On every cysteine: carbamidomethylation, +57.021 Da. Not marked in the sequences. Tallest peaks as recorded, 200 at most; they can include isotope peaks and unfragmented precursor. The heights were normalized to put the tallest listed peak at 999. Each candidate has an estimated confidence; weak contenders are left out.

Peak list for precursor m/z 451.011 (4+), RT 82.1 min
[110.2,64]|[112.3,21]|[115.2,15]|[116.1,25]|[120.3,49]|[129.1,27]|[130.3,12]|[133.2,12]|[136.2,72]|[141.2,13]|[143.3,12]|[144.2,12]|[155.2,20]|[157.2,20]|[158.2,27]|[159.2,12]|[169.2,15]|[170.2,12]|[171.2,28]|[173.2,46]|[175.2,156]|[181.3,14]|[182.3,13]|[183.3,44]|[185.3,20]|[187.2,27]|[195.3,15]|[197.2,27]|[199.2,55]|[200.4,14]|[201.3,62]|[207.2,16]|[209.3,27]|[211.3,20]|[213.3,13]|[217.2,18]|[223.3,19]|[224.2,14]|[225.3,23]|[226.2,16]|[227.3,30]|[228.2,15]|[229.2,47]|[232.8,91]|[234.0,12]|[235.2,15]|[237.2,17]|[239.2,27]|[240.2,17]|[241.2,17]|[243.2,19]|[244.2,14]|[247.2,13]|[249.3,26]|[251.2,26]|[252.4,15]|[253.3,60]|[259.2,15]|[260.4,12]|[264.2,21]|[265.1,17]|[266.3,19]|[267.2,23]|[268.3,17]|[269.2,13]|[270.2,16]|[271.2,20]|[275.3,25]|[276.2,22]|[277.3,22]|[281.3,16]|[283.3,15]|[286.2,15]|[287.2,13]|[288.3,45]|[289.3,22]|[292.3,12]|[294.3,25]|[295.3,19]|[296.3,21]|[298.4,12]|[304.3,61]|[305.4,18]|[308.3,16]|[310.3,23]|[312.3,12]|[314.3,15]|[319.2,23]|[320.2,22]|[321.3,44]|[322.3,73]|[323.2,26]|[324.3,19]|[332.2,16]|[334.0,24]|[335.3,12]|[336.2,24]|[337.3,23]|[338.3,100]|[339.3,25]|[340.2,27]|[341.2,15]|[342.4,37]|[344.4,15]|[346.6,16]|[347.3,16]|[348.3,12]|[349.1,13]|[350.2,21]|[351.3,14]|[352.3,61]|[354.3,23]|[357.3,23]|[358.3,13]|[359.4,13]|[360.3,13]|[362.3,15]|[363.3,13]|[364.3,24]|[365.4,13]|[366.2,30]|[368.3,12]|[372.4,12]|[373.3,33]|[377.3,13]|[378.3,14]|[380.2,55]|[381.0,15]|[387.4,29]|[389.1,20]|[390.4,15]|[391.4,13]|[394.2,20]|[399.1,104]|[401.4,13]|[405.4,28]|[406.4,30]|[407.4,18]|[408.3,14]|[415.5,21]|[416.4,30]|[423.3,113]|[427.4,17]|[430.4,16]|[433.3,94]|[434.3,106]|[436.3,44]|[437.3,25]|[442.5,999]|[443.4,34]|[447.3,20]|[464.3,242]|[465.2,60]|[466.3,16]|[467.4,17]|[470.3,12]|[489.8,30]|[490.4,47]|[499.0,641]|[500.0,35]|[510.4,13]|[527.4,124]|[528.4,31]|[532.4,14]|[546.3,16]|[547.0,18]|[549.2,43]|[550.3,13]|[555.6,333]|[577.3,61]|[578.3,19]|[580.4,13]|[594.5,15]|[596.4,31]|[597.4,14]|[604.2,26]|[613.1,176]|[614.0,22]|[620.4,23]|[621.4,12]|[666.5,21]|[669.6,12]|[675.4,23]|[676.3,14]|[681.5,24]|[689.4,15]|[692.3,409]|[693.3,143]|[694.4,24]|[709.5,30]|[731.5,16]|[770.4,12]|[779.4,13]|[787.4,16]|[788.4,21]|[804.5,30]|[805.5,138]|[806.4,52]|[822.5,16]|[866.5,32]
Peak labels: y1 (175.2); y2 (288.3); y5 (527.4); y7++ (399.1); y8++ (442.5); y9++ (499.0); y10++ (555.6); y11++ (613.1); b2 (304.3); b3 (464.3); b3++ (232.8); b4 (577.3); b5 (692.3); b6 (805.5); y8-H2O++ (433.3); a1 (129.1); b3 isotope (465.2); y5 isotope (528.4); b4 isotope (578.3); b5 isotope (693.3); b6 isotope (806.4)
Possible peptides:
1) RFCLDLLSLRPAAIR: 99%
Modified residues: only the fixed ones; Calculated monoisotopic mass: 1800.0192 Da; Intensity explained: 49%; Bond coverage: 10 of 14; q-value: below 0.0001

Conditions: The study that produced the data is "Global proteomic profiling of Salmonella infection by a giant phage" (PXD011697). Taxon: Salmonella phage SPN3US. The sample: material: cells; medium: M9CA medium with glucose. Digestion: trypsin. Measurements were performed with Orbitrap Fusion Lumos as the instrument. Fragments were measured at unit resolution, so match them within 0.5 m/z.